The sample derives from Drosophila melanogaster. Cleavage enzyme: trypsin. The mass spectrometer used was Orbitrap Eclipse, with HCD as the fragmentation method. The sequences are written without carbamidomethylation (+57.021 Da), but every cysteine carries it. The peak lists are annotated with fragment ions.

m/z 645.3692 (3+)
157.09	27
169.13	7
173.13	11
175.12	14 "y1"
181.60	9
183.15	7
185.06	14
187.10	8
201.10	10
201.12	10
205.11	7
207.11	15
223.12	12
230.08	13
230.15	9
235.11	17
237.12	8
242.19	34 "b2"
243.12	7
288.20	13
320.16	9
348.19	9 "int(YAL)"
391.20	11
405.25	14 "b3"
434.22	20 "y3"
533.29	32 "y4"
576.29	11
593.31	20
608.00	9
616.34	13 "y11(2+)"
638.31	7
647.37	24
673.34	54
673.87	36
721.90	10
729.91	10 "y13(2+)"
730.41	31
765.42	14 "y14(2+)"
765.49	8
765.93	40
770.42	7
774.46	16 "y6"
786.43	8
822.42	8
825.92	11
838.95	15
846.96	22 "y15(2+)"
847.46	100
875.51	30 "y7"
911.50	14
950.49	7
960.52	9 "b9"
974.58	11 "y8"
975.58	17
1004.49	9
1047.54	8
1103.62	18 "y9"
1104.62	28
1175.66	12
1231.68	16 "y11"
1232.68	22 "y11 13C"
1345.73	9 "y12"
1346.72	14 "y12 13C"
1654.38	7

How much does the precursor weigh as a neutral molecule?
1933.086 Da [(m/z − 1.00728) × 3].

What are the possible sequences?
#1 LKYALNGAEVTKIVMQR	99%

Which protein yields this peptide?
Small ribosomal subunit protein eS4 (RpS4, P41042), residues 52 to 68.

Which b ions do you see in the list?
b2, b3 and b9.

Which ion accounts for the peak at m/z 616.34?
The identity of the m/z 616.34 peak is y11(2+): the last 11 residues (GAEVTKIVMQR), charge 2+.

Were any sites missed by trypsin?
Missed cleavage count: 2; located after K2 and K12.